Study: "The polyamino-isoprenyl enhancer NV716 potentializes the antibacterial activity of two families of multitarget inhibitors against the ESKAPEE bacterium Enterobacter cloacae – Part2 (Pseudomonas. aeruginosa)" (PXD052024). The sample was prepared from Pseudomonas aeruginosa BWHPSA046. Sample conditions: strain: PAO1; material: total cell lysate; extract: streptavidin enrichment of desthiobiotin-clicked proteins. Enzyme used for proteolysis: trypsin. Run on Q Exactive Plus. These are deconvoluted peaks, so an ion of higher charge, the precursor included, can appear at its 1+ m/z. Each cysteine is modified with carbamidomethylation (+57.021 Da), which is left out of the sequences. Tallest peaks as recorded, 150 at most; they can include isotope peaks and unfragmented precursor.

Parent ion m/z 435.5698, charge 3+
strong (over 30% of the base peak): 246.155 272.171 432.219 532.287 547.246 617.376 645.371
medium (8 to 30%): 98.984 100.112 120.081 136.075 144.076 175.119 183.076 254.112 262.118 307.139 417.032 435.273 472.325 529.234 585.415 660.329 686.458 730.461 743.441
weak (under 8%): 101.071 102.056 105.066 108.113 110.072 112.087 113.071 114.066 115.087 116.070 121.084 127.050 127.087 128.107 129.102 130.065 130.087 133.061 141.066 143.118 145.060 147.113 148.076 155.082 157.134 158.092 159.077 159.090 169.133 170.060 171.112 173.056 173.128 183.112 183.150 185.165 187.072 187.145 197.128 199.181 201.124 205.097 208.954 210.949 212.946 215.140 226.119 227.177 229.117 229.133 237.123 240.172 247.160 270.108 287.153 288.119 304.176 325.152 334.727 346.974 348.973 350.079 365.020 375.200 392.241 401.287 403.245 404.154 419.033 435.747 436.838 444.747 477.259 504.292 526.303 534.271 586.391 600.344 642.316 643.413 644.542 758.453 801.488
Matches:
1. FRVELLDGEAR [99%]
PTMs: none; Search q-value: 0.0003; Neutral mass: 1303.688 Da; Order taken from the database: F1-R2
Explained peaks:
102.056  immonium E
112.087  immonium R-NH3
120.081  immonium F
121.084  immonium F 13C
144.076  b(2)-NH3++
145.060  int DG-CO
158.092  y(1)-NH3
159.077  int GE-CO
173.056  int DG
175.119  y(1)
187.072  int GE
199.181  int LL-CO
201.124  int VE-CO
227.177  int LL
229.117  int VE
246.155  y(2)
247.160  y(2) 13C
287.153  b(2)-NH3
304.176  b(2)
375.200  y(3)
403.245  b(3)
432.219  y(4)
504.292  a(4)
529.234  y(5)-H2O
532.287  b(4)
547.246  y(5)
617.376  a(5)
642.316  y(6)-H2O
645.371  b(5)
660.329  y(6)
730.461  a(6)
758.453  b(6)